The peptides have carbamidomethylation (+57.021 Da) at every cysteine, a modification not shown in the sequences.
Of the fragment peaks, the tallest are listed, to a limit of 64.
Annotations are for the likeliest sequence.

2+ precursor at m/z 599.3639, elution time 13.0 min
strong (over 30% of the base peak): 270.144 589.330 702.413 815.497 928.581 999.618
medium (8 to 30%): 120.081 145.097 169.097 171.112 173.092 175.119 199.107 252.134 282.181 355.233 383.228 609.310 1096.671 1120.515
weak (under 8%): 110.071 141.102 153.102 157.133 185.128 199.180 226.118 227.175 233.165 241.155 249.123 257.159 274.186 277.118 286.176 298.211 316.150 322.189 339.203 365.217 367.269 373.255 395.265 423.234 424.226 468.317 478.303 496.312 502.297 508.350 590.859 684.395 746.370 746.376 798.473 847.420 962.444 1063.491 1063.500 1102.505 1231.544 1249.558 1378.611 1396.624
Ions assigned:
y1 175.119
y2 274.186
y3 373.255
y4 502.297
y5 589.330
y6 702.413
y7 815.497
y8 928.581
y9 999.618
y10 1096.671
b2 199.107
b3 270.144
b4 383.228
b5 496.312
y2-NH3 257.159
y7-NH3 798.473
b3-H2O 252.134
b4-H2O 365.217
b5-H2O 478.303
a2 171.112
a4 355.233
a5 468.317
PA-CO internal 141.102
AI-CO internal 157.133
PA internal 169.097
AI internal 185.128
IL-CO internal 199.180
IL internal 227.175
PAI internal 282.181
AIL internal 298.211
SEV internal 316.150
PAIL internal 395.265
PAILI internal 508.350
Leading candidate: TPAILISEVVR [0.99]
PTMs: none
Molecular formula: C54H96N14O16
Calculated mass: 1196.7129 Da
Error: +0.3 ppm
Matched intensity: 79%
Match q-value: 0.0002
Neutral mass: 1196.713 Da

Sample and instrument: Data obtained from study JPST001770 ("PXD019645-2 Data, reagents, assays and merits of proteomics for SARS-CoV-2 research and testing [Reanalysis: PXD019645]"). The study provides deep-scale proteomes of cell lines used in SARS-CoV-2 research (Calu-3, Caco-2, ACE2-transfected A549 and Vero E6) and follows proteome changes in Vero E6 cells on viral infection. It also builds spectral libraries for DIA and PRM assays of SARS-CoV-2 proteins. For digestion, trypsin was used. Which instrument? Orbitrap Fusion Lumos.